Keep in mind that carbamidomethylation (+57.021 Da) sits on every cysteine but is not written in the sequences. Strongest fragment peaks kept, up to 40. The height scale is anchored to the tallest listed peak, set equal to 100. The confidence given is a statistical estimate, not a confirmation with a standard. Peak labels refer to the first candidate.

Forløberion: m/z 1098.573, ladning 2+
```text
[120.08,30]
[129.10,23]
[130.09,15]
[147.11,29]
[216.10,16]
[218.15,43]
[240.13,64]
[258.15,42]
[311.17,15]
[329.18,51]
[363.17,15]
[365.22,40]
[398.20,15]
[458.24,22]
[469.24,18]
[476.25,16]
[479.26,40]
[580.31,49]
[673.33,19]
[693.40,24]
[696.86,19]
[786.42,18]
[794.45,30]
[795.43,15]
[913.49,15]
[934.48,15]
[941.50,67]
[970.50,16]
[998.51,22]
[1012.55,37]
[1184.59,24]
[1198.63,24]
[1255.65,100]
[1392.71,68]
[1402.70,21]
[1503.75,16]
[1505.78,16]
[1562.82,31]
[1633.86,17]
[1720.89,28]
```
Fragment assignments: 120.08 -> immonium F; 129.10 -> y1-18; 130.09 -> y1-17; 147.11 -> y1; 216.10 -> int(TN); 218.15 -> y2; 240.13 -> b3-18; 258.15 -> b3; 311.17 -> b4-18; 329.18 -> b4; 363.17 -> int(TNF); 365.22 -> y3; 458.24 -> b5-18; 476.25 -> b5; 479.26 -> y4; 580.31 -> y5; 673.33 -> b8-18; 693.40 -> y6; 696.86 -> y12^2; 786.42 -> b9-18; 794.45 -> y7; 913.49 -> a10; 934.48 -> y17^2; 941.50 -> b10; 998.51 -> b11; 1012.55 -> y9; 1184.59 -> b12; 1198.63 -> y10; 1255.65 -> y11; 1392.71 -> y12; 1402.70 -> b14; 1503.75 -> b15; 1562.82 -> y14; 1633.86 -> y15; 1720.89 -> y16
Peptide: GTVAFSAGLHGWAFTLTNFAK
Est. probability: 98%
Mods: none; Intensity explained: 93%; Bond coverage: 16 of 20; Measured neutral mass: 2195.131 Da

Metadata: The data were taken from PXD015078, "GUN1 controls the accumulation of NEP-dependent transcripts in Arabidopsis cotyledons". The sample comes from Arabidopsis thaliana. Experimental condition: strain: Col-0; genotype: wild type; material: seedlings (cotyledons); treatment: none (no lincomycin); time: 6 days after sowing; extract: soluble protein fraction. Protease used: trypsin. For these measurements the instrument was Q Exactive.